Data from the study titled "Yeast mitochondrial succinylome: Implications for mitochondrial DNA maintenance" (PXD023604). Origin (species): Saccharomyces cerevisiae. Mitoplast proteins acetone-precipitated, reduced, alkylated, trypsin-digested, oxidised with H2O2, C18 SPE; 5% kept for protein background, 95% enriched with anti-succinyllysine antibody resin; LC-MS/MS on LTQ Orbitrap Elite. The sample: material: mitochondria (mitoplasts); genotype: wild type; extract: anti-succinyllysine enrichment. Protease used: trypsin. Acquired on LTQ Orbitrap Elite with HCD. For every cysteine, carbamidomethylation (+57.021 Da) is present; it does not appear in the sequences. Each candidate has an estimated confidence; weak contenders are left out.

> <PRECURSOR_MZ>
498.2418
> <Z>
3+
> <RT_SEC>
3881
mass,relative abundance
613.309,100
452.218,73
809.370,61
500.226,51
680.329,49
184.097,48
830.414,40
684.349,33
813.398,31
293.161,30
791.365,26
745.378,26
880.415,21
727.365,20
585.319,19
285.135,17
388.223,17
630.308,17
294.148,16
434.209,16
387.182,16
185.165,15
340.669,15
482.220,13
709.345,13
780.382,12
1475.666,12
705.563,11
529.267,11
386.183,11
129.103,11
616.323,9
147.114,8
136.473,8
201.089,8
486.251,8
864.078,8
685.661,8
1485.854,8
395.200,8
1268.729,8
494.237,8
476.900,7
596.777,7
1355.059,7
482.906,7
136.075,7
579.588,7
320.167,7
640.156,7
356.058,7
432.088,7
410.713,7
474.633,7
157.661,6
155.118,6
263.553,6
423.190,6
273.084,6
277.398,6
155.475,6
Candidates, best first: {"FHTNLAEK[Succinyl]GTM[Oxidation]K": 0.99}
Calculated mass: 1491.7028 Da | Matched intensity: 59% | Bond coverage: 10 of 11 | Protein: Acetyl-CoA hydrolase (ACH1, P32316) | Protein's organism: Saccharomyces cerevisiae | Precursor neutral mass: 1491.704 Da | Stretches of unproven order: F1-H2
Peak labels:
147.114	y1+
294.148	y2+
395.200	y3+
452.218	y4+
680.329	y5+
340.669	y5++
809.370	y6+
880.415	y7+
285.135	b2+
386.183	b3+
500.226	b4+
613.309	b5+
684.349	b6+
813.398	b7+
129.103	y1-H2O+
388.223	y4-CH4SO+
434.209	y4-H2O+
745.378	y6-CH4SO+
791.365	y6-H2O+
482.220	b4-H2O+
585.319	a5+
201.089	internal AE